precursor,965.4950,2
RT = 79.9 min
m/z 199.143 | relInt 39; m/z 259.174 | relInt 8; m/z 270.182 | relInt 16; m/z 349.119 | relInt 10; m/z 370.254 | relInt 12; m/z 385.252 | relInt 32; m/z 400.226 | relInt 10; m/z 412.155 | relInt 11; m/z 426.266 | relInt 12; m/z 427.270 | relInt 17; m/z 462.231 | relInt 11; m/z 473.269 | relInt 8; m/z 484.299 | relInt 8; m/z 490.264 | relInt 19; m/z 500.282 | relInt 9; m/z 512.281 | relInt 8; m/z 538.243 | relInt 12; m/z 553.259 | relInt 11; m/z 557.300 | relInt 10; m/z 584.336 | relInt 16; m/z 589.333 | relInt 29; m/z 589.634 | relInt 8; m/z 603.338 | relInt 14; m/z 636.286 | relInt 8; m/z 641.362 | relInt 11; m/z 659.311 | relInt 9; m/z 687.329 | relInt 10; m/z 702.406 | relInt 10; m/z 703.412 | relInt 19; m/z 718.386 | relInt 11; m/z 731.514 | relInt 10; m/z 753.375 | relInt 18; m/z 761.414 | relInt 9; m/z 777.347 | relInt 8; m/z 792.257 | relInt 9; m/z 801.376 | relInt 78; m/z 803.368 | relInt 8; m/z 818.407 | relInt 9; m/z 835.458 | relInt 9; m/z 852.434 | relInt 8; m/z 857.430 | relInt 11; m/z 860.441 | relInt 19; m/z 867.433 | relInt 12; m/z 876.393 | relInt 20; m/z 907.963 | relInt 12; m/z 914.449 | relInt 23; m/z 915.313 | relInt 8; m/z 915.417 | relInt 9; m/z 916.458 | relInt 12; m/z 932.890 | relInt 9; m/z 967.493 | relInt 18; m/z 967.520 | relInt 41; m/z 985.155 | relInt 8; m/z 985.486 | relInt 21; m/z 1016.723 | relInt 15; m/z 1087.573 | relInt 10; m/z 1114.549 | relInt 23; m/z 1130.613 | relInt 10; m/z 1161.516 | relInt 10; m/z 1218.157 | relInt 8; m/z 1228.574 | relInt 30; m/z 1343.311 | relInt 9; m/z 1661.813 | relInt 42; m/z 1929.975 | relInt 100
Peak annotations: 199.143 (b2); 270.182 (b3); 385.252 (y3); 426.266 (b5); 500.282 (y4); 557.300 (y5); 589.333 (b6); 702.406 (b7); 801.376 (y7); 857.430 (y16-H2O++); 914.449 (y8); 967.493 (y9-H2O); 985.486 (y9); 1114.549 (y10); 1228.574 (y11); 1929.975 (p)
Matches:
1. VVAVGYINEAIDEGDPLR, probability 99%
Formula: C85H136N22O29
Calculated monoisotopic mass: 1928.9844 Da
Precursor error: -4.6 ppm
Matched intensity: 44%
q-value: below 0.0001
Precursor neutral mass: 1928.975 Da

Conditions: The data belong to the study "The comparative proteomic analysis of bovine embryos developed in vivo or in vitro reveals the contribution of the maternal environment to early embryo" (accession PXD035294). Species of origin: Bos taurus. Recorded for this sample: material: pool of 4 embryos; time: 8-12 cell stage. For digestion, trypsin was used. Spectra were acquired on timsTOF.